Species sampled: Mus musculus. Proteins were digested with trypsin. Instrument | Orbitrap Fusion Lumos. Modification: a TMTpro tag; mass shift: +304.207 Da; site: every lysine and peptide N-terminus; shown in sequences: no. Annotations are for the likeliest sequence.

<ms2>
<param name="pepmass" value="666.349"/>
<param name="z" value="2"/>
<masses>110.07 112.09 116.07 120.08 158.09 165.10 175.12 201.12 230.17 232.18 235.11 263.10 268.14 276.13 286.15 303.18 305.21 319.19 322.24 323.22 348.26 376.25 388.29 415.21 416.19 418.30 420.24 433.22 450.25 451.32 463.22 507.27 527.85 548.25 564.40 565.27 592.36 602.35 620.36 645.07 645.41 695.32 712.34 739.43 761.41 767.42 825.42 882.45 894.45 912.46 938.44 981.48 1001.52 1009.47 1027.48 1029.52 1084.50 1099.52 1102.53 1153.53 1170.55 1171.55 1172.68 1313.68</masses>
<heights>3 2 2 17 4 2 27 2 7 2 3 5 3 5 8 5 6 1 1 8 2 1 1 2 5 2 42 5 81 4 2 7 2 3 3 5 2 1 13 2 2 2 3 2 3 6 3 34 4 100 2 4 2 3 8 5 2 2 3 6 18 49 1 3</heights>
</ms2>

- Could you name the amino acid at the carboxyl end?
  Arginine (R).

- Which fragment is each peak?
  175.12 y1 +R
303.18 y2 +Q
450.25 y3 +F
565.27 y4 +D
712.34 y5 +F
825.42 y6 +L
912.46 y7 +S
420.24 b1 +N[Deamidated]
507.27 b2 +S
620.36 b3 +L
767.42 b4 +F
882.45 b5 +D
1029.52 b6 +F
158.09 y1-NH3
286.15 y2-NH3
433.22 y3-NH3
548.25 y4-NH3
695.32 y5-NH3
894.45 y7-H2O
602.35 b3-H2O
592.36 a3
739.43 a4
1001.52 a6
201.12 internal SL
235.11 internal FD-CO
263.10 internal FD
276.13 internal FQ
463.22 internal SLFD
112.09 Imm-R-NH3
120.08 Imm-F
305.21 tag ion

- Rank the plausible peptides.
  N[Deamidated]SLFDFQR
Probability: 99%

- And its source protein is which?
  Fibrinogen alpha chain (Fga, E9PV24), residues 91 to 98.